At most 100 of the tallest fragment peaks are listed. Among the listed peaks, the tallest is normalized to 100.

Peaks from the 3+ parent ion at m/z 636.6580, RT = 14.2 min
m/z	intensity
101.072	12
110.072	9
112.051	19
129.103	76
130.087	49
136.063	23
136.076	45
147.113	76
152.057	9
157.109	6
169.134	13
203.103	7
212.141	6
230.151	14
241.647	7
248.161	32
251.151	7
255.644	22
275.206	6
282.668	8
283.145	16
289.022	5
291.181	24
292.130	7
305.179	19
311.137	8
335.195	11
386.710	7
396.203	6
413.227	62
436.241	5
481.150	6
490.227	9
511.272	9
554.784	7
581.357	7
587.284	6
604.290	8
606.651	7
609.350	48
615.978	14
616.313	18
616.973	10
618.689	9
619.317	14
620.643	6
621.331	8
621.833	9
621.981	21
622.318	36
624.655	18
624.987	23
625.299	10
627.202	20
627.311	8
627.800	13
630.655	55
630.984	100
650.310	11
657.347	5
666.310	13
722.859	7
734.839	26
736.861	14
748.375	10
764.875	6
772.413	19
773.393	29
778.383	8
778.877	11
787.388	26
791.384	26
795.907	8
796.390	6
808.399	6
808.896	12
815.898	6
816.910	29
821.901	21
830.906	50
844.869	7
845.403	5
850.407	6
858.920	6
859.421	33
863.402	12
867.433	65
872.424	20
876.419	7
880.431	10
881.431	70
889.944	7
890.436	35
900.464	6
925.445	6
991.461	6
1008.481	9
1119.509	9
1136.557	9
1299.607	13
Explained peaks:
precursor-NH3+++ 630.98
y1-H2O 129.10
y1 147.11
b16++ 881.43
y16-H2O++ 867.43
b4 413.23
precursor-H2O+++ 630.66
b15++ 830.91
y1-NH3 130.09
b6 609.35
imm(Y) 136.08
y2 248.16
b14++ 787.39
b5++ 255.64
b15-H2O++ 821.90
b16-H2O++ 872.42
b7 772.41
b6++ 305.18
internal PVYQQ 616.31
y2-H2O 230.15
b13++ 736.86
y11 1299.61
imm(Q) 101.07
y8-NH3 863.40
y3 335.20
y11++ 650.31
b14-NH3++ 778.88
y8 880.43
y13++ 748.38
b11++ iso1 621.83
y10 1136.56
b11++ 621.33
b14-H2O++ 778.38
a6 581.36
b7++ 386.71
internal YQ 292.13
b8 900.46
y9-NH3 991.46
b4-NH3 396.20
y4 436.24
Matches:
  RAGQPVYQQGRAC(+57.02)TSTK, probability 90%
Modifications: carbamidomethylation on C13 | Formula: C78H130N28O26S | Theoretical neutral mass: 1906.9432 Da | Precursor mass error: +4.7 ppm | Observed mass: 1906.952 Da

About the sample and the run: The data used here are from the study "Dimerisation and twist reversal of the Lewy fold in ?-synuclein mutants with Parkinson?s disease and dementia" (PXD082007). The sample originates from Homo sapiens. The sample: material: brain; extract: sarkosyl-insoluble fraction; clinical group: Parkinson's disease; method: label-free LC-MS/MS, Q Exactive Plus. Proteins were digested with trypsin. The fragmentation method was HCD.